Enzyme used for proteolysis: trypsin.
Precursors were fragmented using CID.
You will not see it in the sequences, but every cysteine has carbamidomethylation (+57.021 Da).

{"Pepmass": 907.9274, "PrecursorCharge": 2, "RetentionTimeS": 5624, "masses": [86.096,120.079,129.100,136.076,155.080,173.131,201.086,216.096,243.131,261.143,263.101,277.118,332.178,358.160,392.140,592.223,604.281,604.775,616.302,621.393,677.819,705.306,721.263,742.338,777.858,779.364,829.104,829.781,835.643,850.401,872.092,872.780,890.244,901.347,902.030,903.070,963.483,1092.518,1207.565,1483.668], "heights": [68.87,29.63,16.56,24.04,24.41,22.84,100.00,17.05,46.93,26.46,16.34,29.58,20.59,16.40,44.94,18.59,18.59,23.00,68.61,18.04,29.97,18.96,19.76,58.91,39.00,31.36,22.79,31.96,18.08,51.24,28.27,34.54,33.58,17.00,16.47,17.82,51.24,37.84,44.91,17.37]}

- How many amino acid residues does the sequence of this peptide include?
  16 residues.

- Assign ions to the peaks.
  201.086 -> int EA | 86.096 -> imm. L/I | 616.302 -> b6 | 742.338 -> b13^2 | 850.401 -> b8 | 963.483 -> b9 | 243.131 -> y2-H2O | 1207.565 -> b11 | 777.858 -> b14^2 | 1092.518 -> b10 | 779.364 -> b7 | 677.819 -> b12^2 | 120.079 -> imm. F | 277.118 -> int FE | 261.143 -> y2 | 136.076 -> imm. Y | 332.178 -> y3 | 705.306 -> y6-H2O | 604.281 -> b11^2 | 1483.668 -> b13 | 358.160 -> int LED | 263.101 -> int DF

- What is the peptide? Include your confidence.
  RGSDTVYALEDFEAEL
Confidence in the match: secure

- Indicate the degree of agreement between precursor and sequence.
  We calculate m/z 907.9258, so the error is +1.8 ppm.

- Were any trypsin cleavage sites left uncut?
  Yes: after R1 (1 in all).

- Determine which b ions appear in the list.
  b6, b7, b8, b9, b10, b11, b12, b13 and b14.